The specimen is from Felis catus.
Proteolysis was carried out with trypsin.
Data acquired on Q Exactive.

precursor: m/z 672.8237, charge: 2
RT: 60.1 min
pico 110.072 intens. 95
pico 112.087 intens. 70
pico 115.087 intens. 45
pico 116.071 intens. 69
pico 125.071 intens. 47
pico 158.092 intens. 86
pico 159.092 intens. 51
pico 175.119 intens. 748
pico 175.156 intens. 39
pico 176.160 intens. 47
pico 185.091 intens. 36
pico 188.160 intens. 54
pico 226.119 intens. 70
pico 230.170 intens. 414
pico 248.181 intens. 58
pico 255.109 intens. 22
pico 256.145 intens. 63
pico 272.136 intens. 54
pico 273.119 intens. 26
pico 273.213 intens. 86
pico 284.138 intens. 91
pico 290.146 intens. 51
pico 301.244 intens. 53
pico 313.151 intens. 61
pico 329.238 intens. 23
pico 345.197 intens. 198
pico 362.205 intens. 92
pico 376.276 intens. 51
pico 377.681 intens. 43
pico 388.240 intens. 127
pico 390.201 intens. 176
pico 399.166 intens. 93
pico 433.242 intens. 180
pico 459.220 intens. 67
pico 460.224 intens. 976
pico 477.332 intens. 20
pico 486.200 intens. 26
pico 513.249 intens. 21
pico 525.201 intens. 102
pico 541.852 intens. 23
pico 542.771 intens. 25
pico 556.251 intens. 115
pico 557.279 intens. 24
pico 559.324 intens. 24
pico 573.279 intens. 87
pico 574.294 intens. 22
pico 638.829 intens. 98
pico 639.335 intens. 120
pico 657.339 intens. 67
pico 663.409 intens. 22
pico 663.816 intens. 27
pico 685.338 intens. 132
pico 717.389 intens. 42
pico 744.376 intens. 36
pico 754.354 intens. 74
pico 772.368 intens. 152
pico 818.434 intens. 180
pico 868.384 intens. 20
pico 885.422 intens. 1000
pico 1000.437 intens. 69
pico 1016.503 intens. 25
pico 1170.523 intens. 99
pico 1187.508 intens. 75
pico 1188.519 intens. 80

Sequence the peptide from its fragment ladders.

Taking the precursor at m/z 672.8237 with its charge of 2+, we get a neutral mass of 1343.633 Da.

y ions, from the C-terminus, starting at water plus a proton (19.018):
y1 175.119: +156.101 = R
y2 290.146: +115.027 = D
y4 573.279: +283.133 = possibly P + W (order not shown)
y? 885.422: +312.143 = a gap, left open
Gap between the last y ion and the whole peptide (MH+): 459.22 = perhaps D + D, after taking off the terminal +229.16

b series, read from the N-terminus, starting from a proton (1.007):
b1 345.197: +344.190 = D with the terminal +229.16
b2 460.224: +115.027 = D
b3 557.279: +97.055 = P
b4 685.338: +128.059 = Q
b5 772.368: +87.030 = S
b? 1170.523: +398.155 = a gap, left open
MH+ less water exceeds the last b ion by 156.11, corresponding to R

Sequence with mass gaps: (tmt)-DDPQS[283.133]DR.

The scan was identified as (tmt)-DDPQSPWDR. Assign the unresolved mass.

283.133 = PW (calculated 283.132)
Whole peptide: calculated 1343.631 Da, measured 1343.633.

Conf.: secure, 99%
Peaks accounted for: {"885.422": "y7", "460.224": "b2", "175.119": "y1", "230.170": "tag ion", "345.197": "b1", "772.368": "b5", "685.338": "b4", "556.251": "y4-17", "1170.523": "b8", "399.166": "PWD internal", "284.138": "PW internal", "573.279": "y4", "158.092": "y1-17", "754.354": "b5-18", "112.087": "imm. R-17", "226.119": "PQ internal", "657.339": "a4", "256.145": "PW-28 internal", "313.151": "PQS internal", "272.136": "y2-18", "159.092": "imm. W", "290.146": "y2", "185.091": "SP internal", "744.376": "a5", "663.816": "p-18^2+", "273.119": "y2-17", "486.200": "SPWD internal", "557.279": "b3"}